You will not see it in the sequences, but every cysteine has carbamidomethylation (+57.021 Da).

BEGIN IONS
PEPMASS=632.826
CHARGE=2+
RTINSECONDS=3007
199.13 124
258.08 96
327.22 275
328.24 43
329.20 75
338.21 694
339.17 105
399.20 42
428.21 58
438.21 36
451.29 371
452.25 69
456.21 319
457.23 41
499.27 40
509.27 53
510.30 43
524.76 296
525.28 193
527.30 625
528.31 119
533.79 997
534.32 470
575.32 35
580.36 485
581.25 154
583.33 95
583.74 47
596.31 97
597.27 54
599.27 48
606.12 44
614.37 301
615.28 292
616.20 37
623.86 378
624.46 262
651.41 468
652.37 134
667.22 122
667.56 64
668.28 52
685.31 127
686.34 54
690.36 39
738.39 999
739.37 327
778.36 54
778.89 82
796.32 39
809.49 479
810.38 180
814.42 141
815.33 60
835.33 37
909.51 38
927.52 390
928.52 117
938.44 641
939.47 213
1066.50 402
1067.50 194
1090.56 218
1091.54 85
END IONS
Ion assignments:
* 338.21 = y2
* 451.29 = y3
* 580.36 = y4
* 651.41 = y5
* 738.39 = y6
* 809.49 = y7
* 938.44 = y8
* 1066.50 = y9
* 533.79 = y9^2
* 583.33 = y10^2
* 199.13 = b2
* 327.22 = b3
* 456.21 = b4
* 527.30 = b5
* 614.37 = b6
* 685.31 = b7
* 814.42 = b8
* 927.52 = b9
* 1090.56 = b10
* 524.76 = y9-H2O^2
* 438.21 = b4-H2O
* 509.27 = b5-H2O
* 596.31 = b6-H2O
* 796.32 = b8-H2O
* 909.51 = b9-H2O
* 428.21 = a4
* 499.27 = a5
* 623.86 = p-H2O^2
* 452.25 = y3 isotope
* 457.23 = b4 isotope
* 528.31 = b5 isotope
* 581.25 = y4 isotope
* 652.37 = y5 isotope
* 686.34 = b7 isotope
* 739.37 = y6 isotope
* 810.38 = y7 isotope
* 815.33 = b8 isotope
* 928.52 = b9 isotope
* 939.47 = y8 isotope
* 1067.50 = y9 isotope
* 1091.54 = b10 isotope
Match: VVQEASAELYR (99%)
Mods: none | Molecular formula: C55H89N15O19 | Theoretical neutral mass: 1263.6459 Da | Cleavages seen: 10 of 10 | Protein's organism: Prymnesium parvum | Observed mass: 1263.637 Da | Order taken from the database: none

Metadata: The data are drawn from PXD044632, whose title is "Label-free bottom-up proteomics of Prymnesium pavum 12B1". The origin of the sample is Prymnesium parvum. Conditions of this sample: strain: 12B1; material: lyophilized cell pellet; extract: tryptic peptides (urea/SDS lysate). The protease used was trypsin. Acquisition details: instrument Orbitrap Fusion, fragmentation CID. Fragment masses are of low resolution, good to about 0.5 m/z.